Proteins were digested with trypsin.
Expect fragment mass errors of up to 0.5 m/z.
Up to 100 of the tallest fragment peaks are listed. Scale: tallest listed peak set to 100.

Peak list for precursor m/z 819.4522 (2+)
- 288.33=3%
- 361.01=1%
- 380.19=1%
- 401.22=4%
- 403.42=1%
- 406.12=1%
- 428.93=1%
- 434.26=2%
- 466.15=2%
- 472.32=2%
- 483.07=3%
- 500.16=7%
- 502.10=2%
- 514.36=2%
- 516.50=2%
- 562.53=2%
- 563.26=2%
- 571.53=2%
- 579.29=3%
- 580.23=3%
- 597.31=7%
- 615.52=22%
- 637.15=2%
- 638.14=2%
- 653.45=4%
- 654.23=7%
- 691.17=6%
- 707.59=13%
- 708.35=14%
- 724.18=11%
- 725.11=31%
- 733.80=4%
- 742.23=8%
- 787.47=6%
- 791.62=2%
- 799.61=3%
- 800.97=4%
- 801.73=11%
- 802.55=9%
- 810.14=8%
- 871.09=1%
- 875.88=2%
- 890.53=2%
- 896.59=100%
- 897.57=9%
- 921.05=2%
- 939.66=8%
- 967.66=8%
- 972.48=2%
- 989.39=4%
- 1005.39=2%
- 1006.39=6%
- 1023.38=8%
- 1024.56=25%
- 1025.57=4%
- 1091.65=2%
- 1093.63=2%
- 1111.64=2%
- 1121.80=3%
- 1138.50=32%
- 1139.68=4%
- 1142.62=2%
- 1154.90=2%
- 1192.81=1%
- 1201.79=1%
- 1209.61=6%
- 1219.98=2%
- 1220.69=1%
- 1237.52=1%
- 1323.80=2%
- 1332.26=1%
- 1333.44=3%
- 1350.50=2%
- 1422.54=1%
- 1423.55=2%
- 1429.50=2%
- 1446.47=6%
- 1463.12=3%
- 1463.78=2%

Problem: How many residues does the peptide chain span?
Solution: 16 residues long.

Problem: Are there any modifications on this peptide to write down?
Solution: Yes, modified as follows: methylation on E3.

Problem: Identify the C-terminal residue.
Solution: Arginine (R)

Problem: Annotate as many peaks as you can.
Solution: {"401.22": "y3", "514.36": "y4", "615.52": "y5", "799.61": "y7", "896.59": "y8", "967.66": "y9", "1024.56": "y10", "1138.50": "y11", "1209.61": "y12", "733.80": "y14^2", "500.16": "b5", "742.23": "b8", "1023.38": "b11", "1237.52": "b13", "1350.50": "b14", "597.31": "y5-H2O", "483.07": "b5-NH3", "654.23": "b7-NH3", "724.18": "b8-H2O", "1005.39": "b11-H2O", "1006.39": "b11-NH3", "725.11": "y14-H2O^2 or b8-NH3", "897.57": "y8+i", "1025.57": "y10+i", "1139.68": "y11+i"}

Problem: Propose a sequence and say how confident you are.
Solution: GNE[+14.0157]NANGAPAITLLIR
Reliability: probable

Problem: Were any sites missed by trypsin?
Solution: No, none.

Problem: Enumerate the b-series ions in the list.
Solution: b5, b8, b11, b13 and b14.

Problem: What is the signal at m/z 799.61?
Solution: m/z 799.61: y7, the last 7 residues (AITLLIR), charge 1+.